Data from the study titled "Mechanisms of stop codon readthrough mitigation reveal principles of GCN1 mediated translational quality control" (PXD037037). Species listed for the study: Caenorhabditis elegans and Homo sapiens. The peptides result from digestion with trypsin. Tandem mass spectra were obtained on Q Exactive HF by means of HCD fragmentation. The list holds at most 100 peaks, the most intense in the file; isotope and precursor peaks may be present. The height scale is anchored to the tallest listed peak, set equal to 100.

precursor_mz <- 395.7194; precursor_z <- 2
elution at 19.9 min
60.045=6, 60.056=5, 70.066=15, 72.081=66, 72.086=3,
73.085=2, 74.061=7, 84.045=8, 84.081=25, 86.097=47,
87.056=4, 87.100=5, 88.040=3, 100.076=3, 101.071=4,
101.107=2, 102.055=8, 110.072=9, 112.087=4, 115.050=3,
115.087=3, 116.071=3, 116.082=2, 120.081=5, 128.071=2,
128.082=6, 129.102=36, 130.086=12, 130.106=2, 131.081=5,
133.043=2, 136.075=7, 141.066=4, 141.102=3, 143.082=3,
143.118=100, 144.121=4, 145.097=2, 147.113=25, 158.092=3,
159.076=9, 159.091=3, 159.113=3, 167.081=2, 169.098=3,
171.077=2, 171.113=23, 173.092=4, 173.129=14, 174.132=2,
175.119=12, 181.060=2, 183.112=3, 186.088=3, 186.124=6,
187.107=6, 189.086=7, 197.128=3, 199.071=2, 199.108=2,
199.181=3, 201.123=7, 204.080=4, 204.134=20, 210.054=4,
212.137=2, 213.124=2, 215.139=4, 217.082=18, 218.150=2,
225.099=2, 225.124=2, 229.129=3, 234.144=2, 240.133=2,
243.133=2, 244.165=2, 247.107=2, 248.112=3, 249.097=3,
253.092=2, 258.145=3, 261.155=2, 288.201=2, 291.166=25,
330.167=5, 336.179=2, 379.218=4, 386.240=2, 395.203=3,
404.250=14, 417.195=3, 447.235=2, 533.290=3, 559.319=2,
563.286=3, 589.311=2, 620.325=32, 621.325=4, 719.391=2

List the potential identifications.
1. AVSELSGK, probability 99%

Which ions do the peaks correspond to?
{"147.113": "y1", "204.134": "y2", "291.166": "y3", "404.250": "y4", "533.290": "y5", "620.325": "y6", "719.391": "y7", "171.113": "b2", "258.145": "b3", "129.102": "y1-H2O", "130.086": "y1-NH3", "186.124": "y2-H2O", "187.107": "y2-NH3", "386.240": "y4-H2O", "240.133": "b3-H2O", "143.118": "a2", "173.129": "int(LS-CO)", "183.112": "int(LS-H2O)", "189.086": "int(SE-CO)", "199.071": "int(SE-H2O)", "201.123": "int(LS)", "215.139": "int(EL-CO)", "217.082": "int(SE)", "225.124": "int(EL-H2O)", "243.133": "int(EL)", "330.167": "int(SEL)", "417.195": "int(SELS)", "60.045": "imm S", "72.081": "imm V", "84.045": "imm E-H2O", "84.081": "imm K-NH3", "86.097": "imm L/I", "101.107": "imm K", "102.055": "imm E", "73.085": "imm V isotope", "87.100": "imm L/I isotope", "130.106": "y1-H2O isotope", "144.121": "a2 isotope", "174.132": "int(LS-CO) isotope", "621.325": "y6 isotope"}

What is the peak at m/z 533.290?
m/z: 533.290 | Ion: y5 | Description: the last 5 residues (ELSGK), charge 1+

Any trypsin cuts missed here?
Zero.

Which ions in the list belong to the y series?
y1, y2, y3, y4, y5, y6 and y7.